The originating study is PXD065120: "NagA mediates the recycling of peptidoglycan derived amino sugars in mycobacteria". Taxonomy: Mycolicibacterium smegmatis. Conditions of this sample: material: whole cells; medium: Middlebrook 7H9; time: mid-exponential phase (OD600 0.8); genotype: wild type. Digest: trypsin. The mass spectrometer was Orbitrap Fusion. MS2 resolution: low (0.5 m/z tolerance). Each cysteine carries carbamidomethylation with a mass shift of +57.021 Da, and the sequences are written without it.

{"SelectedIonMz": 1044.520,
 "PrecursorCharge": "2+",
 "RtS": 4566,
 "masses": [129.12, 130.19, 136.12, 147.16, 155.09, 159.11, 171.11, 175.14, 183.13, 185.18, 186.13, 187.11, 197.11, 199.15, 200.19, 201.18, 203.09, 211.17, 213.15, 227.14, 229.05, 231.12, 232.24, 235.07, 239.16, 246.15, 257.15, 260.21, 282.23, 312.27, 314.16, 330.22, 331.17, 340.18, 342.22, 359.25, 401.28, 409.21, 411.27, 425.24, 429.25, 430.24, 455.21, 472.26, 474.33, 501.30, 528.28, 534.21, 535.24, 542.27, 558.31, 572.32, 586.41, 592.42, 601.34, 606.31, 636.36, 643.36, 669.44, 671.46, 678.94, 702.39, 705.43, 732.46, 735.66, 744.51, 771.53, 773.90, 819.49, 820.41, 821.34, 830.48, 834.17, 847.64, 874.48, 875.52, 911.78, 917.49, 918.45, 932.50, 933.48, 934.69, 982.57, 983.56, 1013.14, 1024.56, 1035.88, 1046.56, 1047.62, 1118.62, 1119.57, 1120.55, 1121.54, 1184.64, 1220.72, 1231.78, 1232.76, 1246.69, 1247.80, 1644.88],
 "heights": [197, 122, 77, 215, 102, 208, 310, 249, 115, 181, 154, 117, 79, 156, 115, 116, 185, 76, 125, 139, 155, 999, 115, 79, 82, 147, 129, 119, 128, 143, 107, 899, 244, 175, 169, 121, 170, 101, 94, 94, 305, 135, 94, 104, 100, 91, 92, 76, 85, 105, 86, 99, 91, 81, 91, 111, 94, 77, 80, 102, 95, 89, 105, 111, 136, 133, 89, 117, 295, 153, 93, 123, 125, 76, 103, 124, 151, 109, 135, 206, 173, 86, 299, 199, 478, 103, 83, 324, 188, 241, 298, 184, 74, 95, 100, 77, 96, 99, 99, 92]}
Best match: TEVVIDFTHPDVVM[+15.9949]DNLK
P(correct): 99%
Formula: C92H146N22O31S | Matched intensity: 32% | Bond coverage: 9 of 17 | From protein: 4-hydroxy-tetrahydrodipicolinate reductase (dapB, A0QVR3) | Location: 46-63 | Taxon: Mycolicibacterium smegmatis | Measured neutral mass: 2087.025 Da
Peak labels: 147.16 [y1] | 260.21 [y2] | 636.36 [y5] | 1046.56 [y9] | 592.42 [y10(2+)] | 773.90 [y13(2+)] | 830.48 [y14(2+)] | 231.12 [b2] | 330.22 [b3] | 429.25 [b4] | 542.27 [b5] | 129.12 [y1-18] | 472.26 [y4-17] | 932.50 [y8-17] | 213.15 [b2-18] | 312.27 [b3-18] | 411.27 [b4-18] | 1024.56 [b9-18] | 203.09 [a2] | 401.28 [a4] | 1047.62 [y9+i]